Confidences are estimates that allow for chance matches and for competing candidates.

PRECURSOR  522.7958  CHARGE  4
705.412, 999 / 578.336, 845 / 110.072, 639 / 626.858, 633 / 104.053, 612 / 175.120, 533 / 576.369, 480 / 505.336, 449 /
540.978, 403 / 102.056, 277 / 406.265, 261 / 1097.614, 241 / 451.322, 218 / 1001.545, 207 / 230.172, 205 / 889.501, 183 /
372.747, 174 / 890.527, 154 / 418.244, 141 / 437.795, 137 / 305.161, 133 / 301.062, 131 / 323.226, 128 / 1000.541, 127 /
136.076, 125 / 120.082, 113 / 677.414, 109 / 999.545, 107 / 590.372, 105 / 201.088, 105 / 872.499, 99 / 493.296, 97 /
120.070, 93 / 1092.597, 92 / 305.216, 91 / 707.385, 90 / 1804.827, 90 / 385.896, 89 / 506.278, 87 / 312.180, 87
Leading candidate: [+304.2071]-TVAEMPPAQDHK[+304.2071]R, 98%
Modifications: a TMTpro tag on the N-terminus and a TMTpro tag on K12 | Chemical formula: C78[13C]14H152N22[15N]4O26S | Intensity explained: 64% | Bond coverage: 8 of 12 | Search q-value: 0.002 | From protein: Trifunctional purine biosynthetic protein adenosine-3 (Gart, Q64737) | Precursor neutral mass: 2087.154 Da | Stretches of unproven order: P7-D10, H11-K12
Peak annotations: 705.412 = b4, 578.336 = y7^2, 110.072 = imm H, 626.858 = y8^2, 104.053 = imm M, 175.120 = y1, 576.369 = b3, 505.336 = b2, 102.056 = imm E, 406.265 = b1, 372.747 = y3^2, 418.244 = y8^3, 201.088 = int. AE, 305.216 = whole tag, 385.896 = y7^3

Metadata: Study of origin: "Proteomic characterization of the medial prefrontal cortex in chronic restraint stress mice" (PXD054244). Sample origin: Mus musculus. Recorded for this sample: material: medial prefrontal cortex. Protein cleavage by trypsin. These spectra were measured on Orbitrap Fusion Lumos.